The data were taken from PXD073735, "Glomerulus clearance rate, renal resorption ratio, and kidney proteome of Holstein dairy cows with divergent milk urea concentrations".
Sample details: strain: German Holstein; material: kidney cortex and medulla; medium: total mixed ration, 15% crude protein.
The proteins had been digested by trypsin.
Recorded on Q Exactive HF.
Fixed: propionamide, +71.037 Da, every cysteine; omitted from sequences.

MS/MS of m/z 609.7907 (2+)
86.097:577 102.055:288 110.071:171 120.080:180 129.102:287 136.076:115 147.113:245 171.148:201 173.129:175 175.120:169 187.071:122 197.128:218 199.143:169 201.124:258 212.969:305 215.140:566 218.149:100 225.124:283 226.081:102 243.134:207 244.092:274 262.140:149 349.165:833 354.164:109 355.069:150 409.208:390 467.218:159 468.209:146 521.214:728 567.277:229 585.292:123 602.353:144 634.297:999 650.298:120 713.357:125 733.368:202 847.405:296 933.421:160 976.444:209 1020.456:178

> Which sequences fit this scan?
ELENVIGDCR
How sure: very high, 99%

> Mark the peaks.
immonium L/I = 86.097, a1 = 102.055, y1 = 175.120, a2 = 215.140, b2-H2O = 225.124, EN-H2O internal = 226.081, b2 = 243.134, EN internal = 244.092, y2 = 349.165, b3-H2O = 354.164, b4-H2O = 468.209, y4 = 521.214, b5-H2O = 567.277, b5 = 585.292, y5 = 634.297, y6 = 733.368, y7 = 847.405, y8 = 976.444

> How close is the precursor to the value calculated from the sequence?
A theoretical m/z of 609.7928 puts the error at -3.4 ppm.

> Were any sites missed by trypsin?
No site was missed.

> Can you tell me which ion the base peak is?
m/z 634.297 is labelled y5, which refers to the last 5 residues (IGDCR), charge 1+.